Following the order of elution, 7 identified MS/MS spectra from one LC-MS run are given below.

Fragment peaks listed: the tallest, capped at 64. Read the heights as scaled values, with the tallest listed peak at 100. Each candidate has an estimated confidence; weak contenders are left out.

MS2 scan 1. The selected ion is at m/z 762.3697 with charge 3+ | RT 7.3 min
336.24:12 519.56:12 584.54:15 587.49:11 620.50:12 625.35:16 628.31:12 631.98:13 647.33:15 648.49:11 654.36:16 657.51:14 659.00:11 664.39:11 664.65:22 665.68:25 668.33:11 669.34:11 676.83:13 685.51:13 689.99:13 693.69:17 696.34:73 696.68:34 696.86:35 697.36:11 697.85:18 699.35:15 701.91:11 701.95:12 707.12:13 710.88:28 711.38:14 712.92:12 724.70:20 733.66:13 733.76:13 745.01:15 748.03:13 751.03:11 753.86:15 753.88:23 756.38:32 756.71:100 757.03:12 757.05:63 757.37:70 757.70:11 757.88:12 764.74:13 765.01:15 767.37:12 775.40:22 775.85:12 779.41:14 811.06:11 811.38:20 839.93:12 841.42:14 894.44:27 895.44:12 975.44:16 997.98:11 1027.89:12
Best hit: VVHEKADDLGKGGNEESTKTGN - high, 90%
Modified residues: none
Theoretical neutral mass: 2284.0931 Da
Precursor neutral mass: 2284.087 Da
Fragment matches:
precursor-H2O 3+	756.71
y14 2+	696.34
b14 2+	710.88
b8	894.44
y15 2+	753.88
b15 2+	775.40
y16 2+	811.38
b12 2+	625.35
y19 2+	975.44
b6-NH3	647.33
b7	779.41
b3	336.24
b16 2+	839.93
b8 isotope	895.44
b19 2+	997.98
b6	664.39

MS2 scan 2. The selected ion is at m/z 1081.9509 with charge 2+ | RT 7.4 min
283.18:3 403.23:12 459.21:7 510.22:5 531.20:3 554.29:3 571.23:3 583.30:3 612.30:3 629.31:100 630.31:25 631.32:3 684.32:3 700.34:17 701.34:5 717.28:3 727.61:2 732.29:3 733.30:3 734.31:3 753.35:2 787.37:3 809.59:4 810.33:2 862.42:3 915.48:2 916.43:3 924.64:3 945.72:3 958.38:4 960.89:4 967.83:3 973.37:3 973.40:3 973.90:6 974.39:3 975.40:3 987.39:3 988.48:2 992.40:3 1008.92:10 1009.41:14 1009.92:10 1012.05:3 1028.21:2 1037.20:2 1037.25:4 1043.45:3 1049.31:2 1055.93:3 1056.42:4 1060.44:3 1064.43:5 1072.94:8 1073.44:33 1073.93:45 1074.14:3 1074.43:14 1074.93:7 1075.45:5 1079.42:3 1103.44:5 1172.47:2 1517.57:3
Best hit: QNSESGEKNEGSESAPEGQAQ - very high, 99%
Modified residues: none
Theoretical neutral mass: 2161.8996 Da
Precursor neutral mass: 2161.887 Da
Fragment matches:
y6	629.31
precursor-NH3 2+	1073.93
precursor-H2O 2+	1073.44
y6 isotope	630.31
y7	700.34
y4	403.23
b20 2+ or y20-H2O 2+	1008.92
b4	459.21
y7 isotope	701.34
b10	1103.44
y19 2+	960.89
b15-NH3	1517.57
y9	916.43
y6-NH3	612.30
b9	974.39
y8	787.37
y11-NH3	1043.45
y11	1060.44
b7	732.29
y12-NH3	1172.47

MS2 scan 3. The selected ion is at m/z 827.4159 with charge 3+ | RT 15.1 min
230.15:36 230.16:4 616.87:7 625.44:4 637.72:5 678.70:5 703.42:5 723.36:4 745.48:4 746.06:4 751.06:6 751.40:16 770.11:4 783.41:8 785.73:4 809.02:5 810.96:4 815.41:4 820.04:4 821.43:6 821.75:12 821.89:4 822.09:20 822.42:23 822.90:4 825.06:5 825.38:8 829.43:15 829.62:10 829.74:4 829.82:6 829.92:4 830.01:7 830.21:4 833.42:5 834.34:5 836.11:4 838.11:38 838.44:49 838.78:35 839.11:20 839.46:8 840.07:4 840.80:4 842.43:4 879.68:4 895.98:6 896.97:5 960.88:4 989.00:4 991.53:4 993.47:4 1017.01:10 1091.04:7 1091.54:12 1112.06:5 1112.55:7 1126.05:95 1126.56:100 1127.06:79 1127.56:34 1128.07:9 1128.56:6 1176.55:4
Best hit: KGVIKDKYGKDATNVGDEGGFAPN - high, 90%
Modified residues: none
Theoretical neutral mass: 2479.2343 Da
Precursor neutral mass: 2479.226 Da
Fragment matches:
b22 2+	1126.56
b16 2+	838.44
y2	230.15
b16-NH3 2+ or b16-H2O 2+	829.43
precursor-H2O 3+	821.75
b20 2+	1017.01
b23 3+	783.41
y23 2+	1176.55

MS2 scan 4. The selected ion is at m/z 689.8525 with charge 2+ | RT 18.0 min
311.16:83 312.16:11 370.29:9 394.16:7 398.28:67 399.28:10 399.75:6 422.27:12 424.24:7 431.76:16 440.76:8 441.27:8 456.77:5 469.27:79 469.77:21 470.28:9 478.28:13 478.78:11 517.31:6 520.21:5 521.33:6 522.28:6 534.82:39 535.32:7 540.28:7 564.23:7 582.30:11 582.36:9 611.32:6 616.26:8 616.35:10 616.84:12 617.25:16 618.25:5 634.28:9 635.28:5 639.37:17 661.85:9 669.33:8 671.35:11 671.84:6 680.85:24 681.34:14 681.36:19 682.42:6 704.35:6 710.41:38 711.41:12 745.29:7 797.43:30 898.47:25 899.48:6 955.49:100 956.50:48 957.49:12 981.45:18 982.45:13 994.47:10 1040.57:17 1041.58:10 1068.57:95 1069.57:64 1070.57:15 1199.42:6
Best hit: RAAVPSGASTGIYE - very high, 99%
Modified residues: none
Theoretical neutral mass: 1377.6888 Da
Precursor neutral mass: 1377.690 Da
Fragment matches:
b11	955.49
b12	1068.57
y2	311.16
b4	398.28
b12 isotope	1069.57
b11 isotope	956.50
b12 2+	534.82
b8	710.41
y8 or b9	797.43
b10	898.47
precursor-H2O 2+	680.85
y10	981.45
a12	1040.57
b7	639.37
y10 isotope	982.45
b5-NH3	478.28
b8 isotope	711.41
y5 or b6	582.30
b4 isotope	399.28
b13 2+	616.35
a4	370.29
y6	669.33
y3	424.24
a7	611.32
b10 isotope	899.48

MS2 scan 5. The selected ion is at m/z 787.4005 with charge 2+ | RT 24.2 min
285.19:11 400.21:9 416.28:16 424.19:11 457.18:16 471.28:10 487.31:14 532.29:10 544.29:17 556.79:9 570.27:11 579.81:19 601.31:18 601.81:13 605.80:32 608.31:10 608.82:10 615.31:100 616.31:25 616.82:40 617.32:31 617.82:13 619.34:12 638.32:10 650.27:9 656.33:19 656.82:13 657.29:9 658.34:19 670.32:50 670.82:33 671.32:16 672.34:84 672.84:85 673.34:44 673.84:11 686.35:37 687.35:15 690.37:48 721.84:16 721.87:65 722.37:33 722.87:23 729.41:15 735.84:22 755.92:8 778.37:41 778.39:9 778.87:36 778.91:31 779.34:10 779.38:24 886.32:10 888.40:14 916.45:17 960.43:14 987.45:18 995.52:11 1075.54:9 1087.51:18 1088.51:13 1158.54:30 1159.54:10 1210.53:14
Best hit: AAVAGEDGRM[+15.9949]IAGQVL - very high, 99%
Modified residues: oxidation on M10
Theoretical neutral mass: 1572.7930 Da
Precursor neutral mass: 1572.786 Da
Fragment matches:
b14 2+	672.34
b15 2+	721.87
precursor-H2O 2+	778.37
b12	1158.54
b11	1087.51
y4	416.28
y7-H2O	729.41
y5	487.31
y9	960.43
b11 isotope	1088.51
a4	285.19
a6	471.28
b12 isotope	1159.54
y10	1075.54

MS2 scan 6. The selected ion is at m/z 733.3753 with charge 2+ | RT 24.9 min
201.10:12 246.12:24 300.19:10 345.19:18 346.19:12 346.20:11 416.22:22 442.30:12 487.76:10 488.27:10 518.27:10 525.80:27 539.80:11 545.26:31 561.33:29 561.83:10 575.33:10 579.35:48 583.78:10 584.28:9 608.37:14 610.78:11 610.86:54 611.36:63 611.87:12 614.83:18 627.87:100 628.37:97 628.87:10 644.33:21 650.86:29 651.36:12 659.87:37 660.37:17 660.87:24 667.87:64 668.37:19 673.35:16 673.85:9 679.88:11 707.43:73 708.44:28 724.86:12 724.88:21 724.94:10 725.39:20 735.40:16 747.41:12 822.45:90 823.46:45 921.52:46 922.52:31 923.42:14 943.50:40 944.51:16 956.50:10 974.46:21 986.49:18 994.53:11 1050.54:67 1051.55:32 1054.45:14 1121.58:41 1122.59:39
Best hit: MNVAEVDKVTGRF - very high, 99%
Modified residues: none
Theoretical neutral mass: 1464.7395 Da
Precursor neutral mass: 1464.736 Da
Fragment matches:
y7	822.45
y6	707.43
y9	1050.54
y12 2+	667.87
y11 2+	610.86
y5	579.35
y8	921.52
y7 isotope	823.46
y10	1121.58
y9 isotope	1051.55
b5	545.26
y8 isotope	922.52
y5-H2O or y10 2+	561.33
y6 isotope	708.44
y9 2+	525.80
b2	246.12
b4	416.22
b6	644.33
b9	986.49
b3	345.19

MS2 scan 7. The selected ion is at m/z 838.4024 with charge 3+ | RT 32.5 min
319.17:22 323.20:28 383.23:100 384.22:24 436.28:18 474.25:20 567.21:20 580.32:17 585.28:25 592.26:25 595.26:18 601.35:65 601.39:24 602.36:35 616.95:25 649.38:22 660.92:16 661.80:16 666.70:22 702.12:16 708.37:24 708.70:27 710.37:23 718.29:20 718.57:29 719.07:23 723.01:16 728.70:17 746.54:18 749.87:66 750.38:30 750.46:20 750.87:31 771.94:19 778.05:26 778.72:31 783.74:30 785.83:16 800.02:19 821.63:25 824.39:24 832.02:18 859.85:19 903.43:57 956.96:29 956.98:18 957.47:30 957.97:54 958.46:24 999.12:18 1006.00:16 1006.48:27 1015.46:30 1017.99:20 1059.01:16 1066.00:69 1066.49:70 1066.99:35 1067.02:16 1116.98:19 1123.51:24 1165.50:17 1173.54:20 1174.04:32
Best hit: PAVDPLDSTSRIMDPNIVGSEHY - high, 90%
Modified residues: none
Theoretical neutral mass: 2512.1904 Da
Precursor neutral mass: 2512.185 Da
Fragment matches:
b4	383.23
y19 2+	1066.49
b14 2+	749.87
y16 2+	903.43
y9	1015.46
y5	592.26
b7	708.37
y20 2+	1123.51
b4 isotope	384.22
y2	319.17
y21 2+	1173.54
y15 2+	859.85

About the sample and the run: Biological source: Homo sapiens. Experimental condition: material: neural retina; clinical group: healthy (no visual impairment). Digested with chymotrypsin. Which instrument? timsTOF Pro 2. Fragment masses are of low resolution, good to about 0.5 m/z.